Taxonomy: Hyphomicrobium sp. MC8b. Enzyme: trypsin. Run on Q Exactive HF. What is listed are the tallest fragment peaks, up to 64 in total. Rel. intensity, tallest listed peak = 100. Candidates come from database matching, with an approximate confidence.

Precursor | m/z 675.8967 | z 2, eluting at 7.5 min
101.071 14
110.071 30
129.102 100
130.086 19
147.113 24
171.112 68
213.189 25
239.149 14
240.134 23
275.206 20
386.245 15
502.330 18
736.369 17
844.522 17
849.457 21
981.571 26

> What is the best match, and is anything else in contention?
* VAAQHTGAIVQKK: 0.99

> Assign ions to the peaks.
101.071 immonium Q, 110.071 immonium H, 129.102 y1-H2O, 130.086 y1-NH3, 147.113 y1, 171.112 b2, 275.206 y2, 386.245 y3-NH3, 502.330 y4, 736.369 b8, 844.522 y8, 849.457 b9, 981.571 y9